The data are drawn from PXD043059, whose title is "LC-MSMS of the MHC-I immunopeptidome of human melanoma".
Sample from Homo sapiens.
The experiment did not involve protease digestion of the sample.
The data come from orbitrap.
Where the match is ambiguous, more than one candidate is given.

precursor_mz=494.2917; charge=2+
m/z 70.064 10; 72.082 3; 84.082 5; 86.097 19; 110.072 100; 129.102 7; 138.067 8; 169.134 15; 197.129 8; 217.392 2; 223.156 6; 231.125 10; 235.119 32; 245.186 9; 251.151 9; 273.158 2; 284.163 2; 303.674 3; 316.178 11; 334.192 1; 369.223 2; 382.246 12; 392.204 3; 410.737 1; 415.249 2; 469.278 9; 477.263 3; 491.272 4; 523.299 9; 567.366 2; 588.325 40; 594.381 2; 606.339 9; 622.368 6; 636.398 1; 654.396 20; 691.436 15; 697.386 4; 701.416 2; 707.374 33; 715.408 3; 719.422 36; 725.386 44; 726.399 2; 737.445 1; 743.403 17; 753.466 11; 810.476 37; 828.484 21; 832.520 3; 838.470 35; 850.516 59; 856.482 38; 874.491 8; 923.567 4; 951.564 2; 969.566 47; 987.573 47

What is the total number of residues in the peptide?
The peptide has 9 residues.

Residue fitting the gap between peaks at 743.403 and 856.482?
The gap equals 113.079 and corresponds to leucine or isoleucine (L/I), which has a residue mass of 113.084.

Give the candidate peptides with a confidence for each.
HPVSGKHIL
Probability correct: 99%

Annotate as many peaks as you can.
245.186 = y2, 382.246 = y3, 567.366 = y5, 654.396 = y6, 753.466 = y7, 850.516 = y8, 235.119 = b2, 334.192 = b3, 606.339 = b6, 303.674 = b6²⁺, 743.403 = b7, 856.482 = b8, 316.178 = b3-H2O, 588.325 = b6-H2O, 725.386 = b7-H2O, 838.470 = b8-H2O, 715.408 = a7, 828.484 = a8, 987.573 = precursor, 169.134 = internal-PV-CO, 197.129 = internal-PV, 223.156 = internal-HI-CO, 251.151 = internal-HI, 273.158 = internal-SGK, 284.163 = internal-PVS, 469.278 = internal-PVSGK, 70.064 = imm(P), 72.082 = imm(V), 84.082 = imm(K-NH3), 86.097 = imm(L/I), 110.072 = imm(H)

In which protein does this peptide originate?
ADP-ribose pyrophosphatase, mitochondrial (NUDT9, Q9BW91), residues 189 to 197.

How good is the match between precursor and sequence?
The error is +2.7 ppm relative to the theoretical m/z of 494.2904.